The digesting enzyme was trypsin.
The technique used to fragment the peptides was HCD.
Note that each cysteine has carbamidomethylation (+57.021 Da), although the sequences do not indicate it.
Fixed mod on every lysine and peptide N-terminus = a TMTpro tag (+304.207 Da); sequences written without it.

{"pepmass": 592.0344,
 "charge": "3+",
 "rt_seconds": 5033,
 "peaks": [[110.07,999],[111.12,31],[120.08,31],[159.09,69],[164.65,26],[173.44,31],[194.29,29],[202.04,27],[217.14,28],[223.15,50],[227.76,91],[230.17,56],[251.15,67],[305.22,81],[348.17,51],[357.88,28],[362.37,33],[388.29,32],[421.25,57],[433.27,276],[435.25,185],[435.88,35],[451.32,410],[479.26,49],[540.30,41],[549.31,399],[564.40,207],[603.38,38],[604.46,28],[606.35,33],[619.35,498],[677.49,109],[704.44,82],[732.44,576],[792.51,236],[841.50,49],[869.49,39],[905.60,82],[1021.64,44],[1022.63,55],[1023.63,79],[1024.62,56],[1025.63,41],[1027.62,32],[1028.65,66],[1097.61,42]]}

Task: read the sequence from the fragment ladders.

The precursor ion at m/z 592.0344 carries charge 3+, so its neutral mass is 1773.081 Da.

y series from the C-terminal end, starting value H2O + H+ (19.018):
y1 451.32: +432.30 = K(+304.21)
y2 564.40: +113.08 = L/I
y3 677.49: +113.09 = L/I
y4 792.51: +115.02 = D
y5 905.60: +113.09 = L/I
Intact peptide (MH+) less the final y ion: 868.49 = a gap that this step does not resolve

With a proton (1.007) as the starting point, the b ladder from the N-terminus reads:
b1 433.27: +432.26 = Q with the terminal +304.21
b2 619.35: +186.08 = W
b3 732.44: +113.09 = L/I
b4 869.49: +137.05 = H
b6 1097.61: +228.12 = tentatively D + L/I, or E + V, order unknown
From the end of the b ladder to the whole peptide (MH+, less water): 658.47 = a gap that this step does not resolve

It matches QWLHLDLIK, which is 1773.080 Da by calculation. The steps do not tell L from I, so the letters chosen there are not shown by the ladders.

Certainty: confident
Peak identities: imm(H) = 110.07; b3 = 732.44; b2 = 619.35; y1 = 451.32; b6^2+ = 549.31; b1 = 433.27; y4 = 792.51; y2 = 564.40; b4^2+ = 435.25; y3 = 677.49; a3 = 704.44; y5 = 905.60; cleaved tag = 305.22; imm(W) = 159.09; internal LH = 251.15; internal LH-CO = 223.15; a4 = 841.50; internal LHLD = 479.26; b6 = 1097.61; y6-NH3 = 1025.63; b6-H2O^2+ = 540.30; b4 = 869.49